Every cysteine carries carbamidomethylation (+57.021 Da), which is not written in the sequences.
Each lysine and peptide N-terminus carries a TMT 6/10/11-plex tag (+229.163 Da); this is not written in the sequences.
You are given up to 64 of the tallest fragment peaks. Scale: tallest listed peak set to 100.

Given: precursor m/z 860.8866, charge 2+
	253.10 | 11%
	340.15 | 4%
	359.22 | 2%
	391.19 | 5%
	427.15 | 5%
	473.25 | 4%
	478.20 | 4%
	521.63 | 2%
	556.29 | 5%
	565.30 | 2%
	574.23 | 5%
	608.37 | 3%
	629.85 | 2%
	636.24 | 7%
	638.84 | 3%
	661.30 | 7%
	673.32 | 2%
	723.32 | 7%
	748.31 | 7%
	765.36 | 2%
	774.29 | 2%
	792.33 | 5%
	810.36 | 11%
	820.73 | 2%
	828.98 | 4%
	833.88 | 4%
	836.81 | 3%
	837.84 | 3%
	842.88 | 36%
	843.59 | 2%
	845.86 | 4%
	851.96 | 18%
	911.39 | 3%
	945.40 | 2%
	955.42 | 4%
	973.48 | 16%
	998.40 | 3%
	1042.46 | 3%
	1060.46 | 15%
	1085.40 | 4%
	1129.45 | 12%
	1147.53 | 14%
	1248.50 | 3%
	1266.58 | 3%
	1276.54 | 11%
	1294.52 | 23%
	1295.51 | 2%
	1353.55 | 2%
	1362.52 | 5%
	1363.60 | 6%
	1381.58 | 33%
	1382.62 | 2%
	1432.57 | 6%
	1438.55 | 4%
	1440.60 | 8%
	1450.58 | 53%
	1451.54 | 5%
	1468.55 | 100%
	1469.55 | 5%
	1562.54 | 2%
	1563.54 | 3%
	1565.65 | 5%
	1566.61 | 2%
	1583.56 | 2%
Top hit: ENYSSYSSFSSPH (confidence 0.99)
Elemental formula: C73[13C]4H106N17[15N]O27; Calculated monoisotopic mass: 1719.7579 Da; Precursor error: +0.4 ppm; Intensity explained: 80%; Bond coverage: 12 of 12; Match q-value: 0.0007; From protein: DBIRD complex subunit ZNF326 (ZNF326, Q5BKZ1); Position in protein: 152-164; Peptide ends: one end was not made by the enzyme
Matched peaks:
253.10  y2
340.15  y3
359.22  b1
427.15  y4
473.25  b2
556.29  y5-H2O
574.23  y5
608.37  a3
636.24  b3
661.30  y6
723.32  b4
748.31  y7
792.33  b5-H2O
810.36  b5
851.96  prec-H2O(2+)
911.39  y8
955.42  b6-H2O
973.48  b6
998.40  y9
1042.46  b7-H2O
1060.46  b7
1085.40  y10
1129.45  b8-H2O
1147.53  b8
1248.50  y11
1266.58  a9
1276.54  b9-H2O
1294.52  b9
1295.51  b9 iso1
1362.52  y12
1363.60  b10-H2O
1381.58  b10
1382.62  b10 iso1
1440.60  a11
1450.58  b11-H2O
1468.55  b11
1469.55  b11 iso1
1565.65  b12
1566.61  b12 iso1

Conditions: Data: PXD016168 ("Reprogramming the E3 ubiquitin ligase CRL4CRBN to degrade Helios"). Organism: Homo sapiens. Sample details: run type: fraction series; strain: Jurkat; material: cells; health: T-cell acute lymphoblastic leukemia cell line; time: 4 hours; tmt channels: vehicle (DMSO) x3, ALV1 1 µM, ALV2 1 µM; fraction: 5. Proteolysis was carried out with trypsin. Note that the data were acquired on Orbitrap Fusion Lumos with CID fragmentation. Fragment masses are of low resolution, good to about 0.5 m/z.